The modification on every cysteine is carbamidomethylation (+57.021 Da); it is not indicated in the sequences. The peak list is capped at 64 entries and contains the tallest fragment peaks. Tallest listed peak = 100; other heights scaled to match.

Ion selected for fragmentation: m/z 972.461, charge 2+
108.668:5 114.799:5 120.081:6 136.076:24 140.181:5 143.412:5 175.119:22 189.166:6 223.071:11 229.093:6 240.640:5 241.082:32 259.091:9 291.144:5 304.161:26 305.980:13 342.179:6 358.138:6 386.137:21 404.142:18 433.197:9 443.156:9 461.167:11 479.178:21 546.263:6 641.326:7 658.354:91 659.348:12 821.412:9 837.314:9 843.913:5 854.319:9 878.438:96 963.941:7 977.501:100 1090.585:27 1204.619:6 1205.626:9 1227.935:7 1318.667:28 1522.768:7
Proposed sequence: [Acetyl]-ESYGFNNIVGYPKEER [85%]
Modified residues: acetylation on the N-terminus; Chemical formula: C87H126N22O29; Matched intensity: 80%; Backbone bonds with an ion: 13 of 15; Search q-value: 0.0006; Organism: Homo sapiens; Residues the ladder does not order: E1-S2, P12-K13
Peak assignments:
| m/z | ion |
|---|---|
| 120.081 | F immonium |
| 136.076 | Y immonium |
| 175.119 | y1 |
| 229.093 | internal NN |
| 241.082 | b2-H2O |
| 259.091 | b2 |
| 304.161 | y2 |
| 404.142 | b3-H2O |
| 433.197 | y3 |
| 461.167 | b4-H2O |
| 479.178 | b4 |
| 641.326 | y5-NH3 |
| 658.354 | y5 |
| 821.412 | y6 |
| 837.314 | b7-NH3 |
| 854.319 | b7 |
| 878.438 | y7 |
| 963.941 | parent-NH3^2 |
| 977.501 | y8 |
| 1090.585 | y9 |
| 1204.619 | y10 |
| 1318.667 | y11 |
| 1522.768 | y13 |

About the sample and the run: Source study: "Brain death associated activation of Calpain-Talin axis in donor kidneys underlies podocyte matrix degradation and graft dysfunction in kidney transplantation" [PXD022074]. Derived from Homo sapiens. Conditions of this sample: run type: fraction series; material: kidney cortex biopsy, pooled; fraction: gel slice 08. Proteins were subjected to digestion with trypsin. Data acquired on Q Exactive HF.